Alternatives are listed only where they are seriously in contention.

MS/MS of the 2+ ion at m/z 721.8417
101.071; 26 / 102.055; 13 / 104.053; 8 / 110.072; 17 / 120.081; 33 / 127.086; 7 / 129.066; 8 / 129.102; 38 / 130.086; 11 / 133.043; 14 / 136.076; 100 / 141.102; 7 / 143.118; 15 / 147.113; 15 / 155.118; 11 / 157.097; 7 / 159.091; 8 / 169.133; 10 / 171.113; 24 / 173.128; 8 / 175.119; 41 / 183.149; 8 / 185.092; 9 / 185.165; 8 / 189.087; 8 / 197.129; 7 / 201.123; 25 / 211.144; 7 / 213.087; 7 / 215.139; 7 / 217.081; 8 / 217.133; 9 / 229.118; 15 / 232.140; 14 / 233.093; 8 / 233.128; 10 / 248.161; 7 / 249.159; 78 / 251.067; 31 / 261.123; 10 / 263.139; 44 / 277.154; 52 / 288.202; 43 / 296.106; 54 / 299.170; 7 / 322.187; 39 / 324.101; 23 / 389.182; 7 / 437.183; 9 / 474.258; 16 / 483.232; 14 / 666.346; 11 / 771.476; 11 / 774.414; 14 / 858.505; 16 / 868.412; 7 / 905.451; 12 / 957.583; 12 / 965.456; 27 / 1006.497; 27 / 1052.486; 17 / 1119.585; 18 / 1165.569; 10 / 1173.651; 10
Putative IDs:
- C(+57.02)YLTMTQALEGR (confidence 99%)
Modified residues: carbamidomethylation on C1 | Molecular formula: C60H99N17O20S2 | Calculated monoisotopic mass: 1441.6694 Da | Intensity explained: 31% | Cleavages seen: 6 of 11 | Measured neutral mass: 1441.669 Da
Peak labels: 136.076 -> imm. Y | 296.106 -> a2 | 175.119 -> y1 | 1006.497 -> y9 | 101.071 -> imm. Q | 324.101 -> b2 | 1119.585 -> y10 | 232.140 -> y2 | 133.043 -> a1 | 774.414 -> y7 | 102.055 -> imm. E | 905.451 -> y8 | 437.183 -> b3 | 104.053 -> imm. M

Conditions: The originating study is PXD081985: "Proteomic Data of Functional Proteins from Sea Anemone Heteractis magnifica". Recorded for this sample: organism: Heteractis magnifica; material: tentacle tissue. Cleavage enzyme: trypsin. Which instrument and fragmentation? Q Exactive and HCD.